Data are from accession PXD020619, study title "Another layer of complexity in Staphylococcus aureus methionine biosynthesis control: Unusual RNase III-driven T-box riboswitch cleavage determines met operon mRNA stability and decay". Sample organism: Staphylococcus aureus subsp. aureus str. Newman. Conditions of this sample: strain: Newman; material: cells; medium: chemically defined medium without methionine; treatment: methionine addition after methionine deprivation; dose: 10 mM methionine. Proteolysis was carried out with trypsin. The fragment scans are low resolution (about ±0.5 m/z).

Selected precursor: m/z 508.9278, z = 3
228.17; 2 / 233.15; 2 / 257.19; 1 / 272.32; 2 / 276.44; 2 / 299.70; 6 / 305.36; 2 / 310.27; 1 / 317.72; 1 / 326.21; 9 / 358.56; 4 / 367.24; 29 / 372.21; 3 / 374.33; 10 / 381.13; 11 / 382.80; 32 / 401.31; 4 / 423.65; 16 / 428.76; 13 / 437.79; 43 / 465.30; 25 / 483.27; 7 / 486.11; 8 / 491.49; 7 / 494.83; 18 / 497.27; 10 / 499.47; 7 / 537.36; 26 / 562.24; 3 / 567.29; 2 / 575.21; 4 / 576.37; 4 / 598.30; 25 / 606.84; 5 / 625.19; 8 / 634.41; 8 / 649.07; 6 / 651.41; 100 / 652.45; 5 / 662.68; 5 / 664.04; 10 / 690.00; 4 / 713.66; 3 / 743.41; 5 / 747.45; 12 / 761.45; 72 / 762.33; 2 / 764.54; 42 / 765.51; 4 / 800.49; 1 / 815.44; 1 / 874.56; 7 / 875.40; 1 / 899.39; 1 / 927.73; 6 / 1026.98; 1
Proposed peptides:
1. KQDEPYLNYNLK	0.99
Modified residues: none | Molecular formula: C69H105N17O22 | Calculated mass: 1523.7620 Da | Mass error: -0.3 ppm | Cleavages seen: 5 of 11 | Measured neutral mass: 1523.762 Da | Order not fixed by the main ion series: K1-P5, N10-K12
Peaks accounted for:
651.41 y5
761.45 b6
437.79 b7(2+)
764.54 y6
382.80 y6(2+)
537.36 y4
598.30 b5
494.83 b8(2+)
428.76 b7-H2O(2+)
747.45 y6-NH3
381.13 b6(2+)
374.33 y3
326.21 y5(2+)
634.41 y5-NH3
483.27 b4-H2O
874.56 b7
299.70 b5(2+)
652.45 y5 isotope
743.41 b6-H2O
765.51 y6 isotope
762.33 b6 isotope
875.40 b7 isotope